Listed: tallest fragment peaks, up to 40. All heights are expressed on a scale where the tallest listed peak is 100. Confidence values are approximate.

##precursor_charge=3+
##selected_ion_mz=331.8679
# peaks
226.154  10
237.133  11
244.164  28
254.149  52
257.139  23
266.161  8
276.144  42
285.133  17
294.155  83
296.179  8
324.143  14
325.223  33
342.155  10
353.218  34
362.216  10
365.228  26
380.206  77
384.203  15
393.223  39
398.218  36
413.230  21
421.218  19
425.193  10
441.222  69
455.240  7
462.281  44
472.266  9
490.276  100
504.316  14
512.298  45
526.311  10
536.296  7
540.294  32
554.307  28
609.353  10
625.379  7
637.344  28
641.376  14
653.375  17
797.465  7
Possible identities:
* PVGVHFLPK: 99%
Modified residues: none
Formula: C49H76N12O10
Mass error: +1.1 ppm
Observed mass: 992.582 Da
Order not shown by the fragments: P1-V2, P8-K9
What each peak is: 226.154 is a3, 244.164 is y2, 254.149 is b3, 294.155 is int GVH, 325.223 is a4, 353.218 is b4, 384.203 is int VHF, 393.223 is int VGVH, 398.218 is int HFL, 441.222 is int GVHF, 462.281 is a5, 472.266 is b5-H2O, 490.276 is b5, 504.316 is y4, 609.353 is a6, 637.344 is b6, 641.376 is y5, 797.465 is y7

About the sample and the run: Sample organism: Mus musculus. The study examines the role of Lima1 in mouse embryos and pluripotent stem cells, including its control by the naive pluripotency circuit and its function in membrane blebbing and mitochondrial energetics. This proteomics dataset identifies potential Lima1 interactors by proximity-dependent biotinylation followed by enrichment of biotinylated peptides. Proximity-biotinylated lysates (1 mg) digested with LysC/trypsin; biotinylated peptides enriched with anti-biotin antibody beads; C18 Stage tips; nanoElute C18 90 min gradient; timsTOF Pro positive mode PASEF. Sample details: treatment: proximity-dependent biotinylation of Lima1 interactors; extract: anti-biotin antibody enrichment of biotinylated peptides. Protein cleavage by trypsin. Measurements were performed with timsTOF Pro as the instrument. Processing: isotope clusters collapsed and converted to charge 1; other peaks left as measured.